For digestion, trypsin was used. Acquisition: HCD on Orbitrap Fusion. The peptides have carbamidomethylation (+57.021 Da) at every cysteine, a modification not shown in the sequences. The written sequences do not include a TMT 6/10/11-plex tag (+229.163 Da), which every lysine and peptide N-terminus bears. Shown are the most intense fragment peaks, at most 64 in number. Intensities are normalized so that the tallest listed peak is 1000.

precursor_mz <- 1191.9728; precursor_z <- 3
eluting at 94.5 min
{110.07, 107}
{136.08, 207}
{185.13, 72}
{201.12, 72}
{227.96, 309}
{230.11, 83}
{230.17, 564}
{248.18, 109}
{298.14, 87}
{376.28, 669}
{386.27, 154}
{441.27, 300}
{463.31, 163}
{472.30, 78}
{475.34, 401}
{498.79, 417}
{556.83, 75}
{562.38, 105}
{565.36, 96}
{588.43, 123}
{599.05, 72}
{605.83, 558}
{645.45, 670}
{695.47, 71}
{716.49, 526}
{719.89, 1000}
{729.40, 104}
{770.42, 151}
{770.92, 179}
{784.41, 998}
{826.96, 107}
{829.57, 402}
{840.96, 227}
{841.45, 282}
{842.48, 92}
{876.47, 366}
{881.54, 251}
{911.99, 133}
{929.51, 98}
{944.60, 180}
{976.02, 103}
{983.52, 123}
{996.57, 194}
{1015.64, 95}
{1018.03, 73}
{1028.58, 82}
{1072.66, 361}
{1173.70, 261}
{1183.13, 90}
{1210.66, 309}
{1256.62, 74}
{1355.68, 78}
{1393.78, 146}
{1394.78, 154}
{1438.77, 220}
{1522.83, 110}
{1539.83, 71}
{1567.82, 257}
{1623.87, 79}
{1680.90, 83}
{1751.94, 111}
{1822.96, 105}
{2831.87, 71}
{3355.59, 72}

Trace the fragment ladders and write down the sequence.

Precursor (3+) at m/z 1191.9728: neutral mass 3572.897 Da.

With water plus a proton (19.018) as the starting point, the y ladder from the C-terminus reads:
y1 376.28: +357.26 = K(+229.16)
y2 475.34: +99.06 = V
y3 588.43: +113.09 = L/I
y4 645.45: +57.02 = G
y5 716.49: +71.04 = A
y6 829.57: +113.08 = L/I
y7 944.60: +115.03 = D
y8 1015.64: +71.04 = A
y9 1072.66: +57.02 = G
y10 1173.70: +101.04 = T
y12 1393.78: +220.08 = a gap that may be G + Y (this step gives no order)
y13 1522.83: +129.05 = E
y14 1623.87: +101.04 = T
Whole peptide (MH+) minus the last y ion: 1950.03 = a gap, left open

b fragments, read from the N-terminus, starting with one proton (1.007):
b1 386.27: +385.26 = R with the terminal +229.16
b ion 695.47: +309.20 = a gap, left open
b ion 881.54: +186.07 = a gap that may be W, or A + D, or E + G (this step gives no order)
b ion 996.57: +115.03 = D
b ion 1210.66: +214.09 = a gap that may be D + V (this step gives no order)
b ion 1438.77: +228.11 = a gap that may be D + L/I, or E + V, or M + P (this step gives no order)
b ion 1567.82: +129.05 = E
b ion 1680.90: +113.08 = L/I
b ion 1751.94: +71.04 = A
b ion 1822.96: +71.02 = A

From b 1822.96, y 1623.87 and the neutral mass: 128.08 = Q

That gives R<309.20><186.07>D<214.09><228.11>ELAAQTE<220.08>TGADLAGLVK; these steps do not settle the rest. Each L may be isoleucine.

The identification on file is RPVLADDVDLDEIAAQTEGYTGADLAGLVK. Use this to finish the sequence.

The gap of 309.20 is PVL, calculated 309.205.
The gap of 186.07 is AD, calculated 186.064.
The gap of 214.09 is VD, calculated 214.095.
The gap of 228.11 is LD, calculated 228.111.
The gap of 220.08 is GY, calculated 220.085.
Whole peptide: calculated 3572.898 Da, measured 3572.897.

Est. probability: 99%
Ion assignments: 136.08 imm(Y) | 185.13 int(LA) | 230.11 int(QT) | 230.17 intact tag | 376.28 y1+ | 386.27 b1+ | 441.27 b6++ | 475.34 y2+ | 498.79 b7++ | 565.36 b3-NH3+ | 588.43 y3+ | 605.83 b9++ | 645.45 y4+ | 695.47 b4+ | 716.49 y5+ | 719.89 b11++ | 784.41 b12++ | 829.57 y6+ | 840.96 b13++ | 841.45 b13++ isotope | 876.47 b14++ | 881.54 b6+ | 911.99 b15++ | 944.60 y7+ | 976.02 b16++ | 996.57 b7+ | 1015.64 y8+ | 1018.03 b17-NH3++ | 1072.66 y9+ | 1173.70 y10+ | 1210.66 b9+ | 1393.78 y12+ | 1394.78 y12+ isotope | 1438.77 b11+ | 1522.83 y13+ | 1567.82 b12+ | 1623.87 y14+ | 1680.90 b13+ | 1751.94 b14+ | 1822.96 b15+